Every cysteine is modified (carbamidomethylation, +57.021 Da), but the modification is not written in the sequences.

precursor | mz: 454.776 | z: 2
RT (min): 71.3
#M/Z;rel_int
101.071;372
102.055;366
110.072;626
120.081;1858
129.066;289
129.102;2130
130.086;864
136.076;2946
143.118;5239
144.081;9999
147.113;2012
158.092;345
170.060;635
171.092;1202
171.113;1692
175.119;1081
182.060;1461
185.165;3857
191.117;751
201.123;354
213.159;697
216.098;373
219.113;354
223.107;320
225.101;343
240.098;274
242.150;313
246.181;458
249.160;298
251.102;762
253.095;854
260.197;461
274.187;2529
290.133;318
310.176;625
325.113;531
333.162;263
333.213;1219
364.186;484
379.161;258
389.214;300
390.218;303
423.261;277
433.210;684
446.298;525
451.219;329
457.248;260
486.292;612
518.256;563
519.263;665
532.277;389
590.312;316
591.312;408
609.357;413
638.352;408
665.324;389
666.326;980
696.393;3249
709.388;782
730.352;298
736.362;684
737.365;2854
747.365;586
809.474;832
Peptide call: VLSYISVK, very high
Modified residues: none; Molecular formula: C43H73N9O12; Calculated monoisotopic mass: 907.5379 Da; Matched intensity: 30%; Backbone bonds with an ion: 7 of 7; Protein match: b(0,+)-type amino acid transporter 1 (Slc7a9, Q9QXA6); Position in protein: 340-347; Protein's organism: Mus musculus; Precursor neutral mass: 907.537 Da; Stretches of unproven order: none
Peaks accounted for: 147.113 -> y1; 246.181 -> y2; 333.213 -> y3; 446.298 -> y4; 609.357 -> y5; 696.393 -> y6; 809.474 -> y7; 213.159 -> b2; 129.102 -> y1-H2O; 130.086 -> y1-NH3; 185.165 -> a2; 364.186 -> LSY internal; 451.219 -> SYIS internal; 136.076 -> imm. Y
Looks chimeric with: GIAFEDVR (2+, m/z 453.74): 171.113 -> b2; 175.119 -> y1; 242.150 -> b3; 274.187 -> y2; 389.214 -> y3; 518.256 -> y4; 665.324 -> y5; 736.362 -> y6

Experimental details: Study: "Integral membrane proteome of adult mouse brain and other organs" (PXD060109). The material is from Mus musculus. Sample conditions: genotype: wild type; material: kidney; extract: integral membrane fraction (carbonate-extracted); time: adult. The peptides come from proteins digested with trypsin.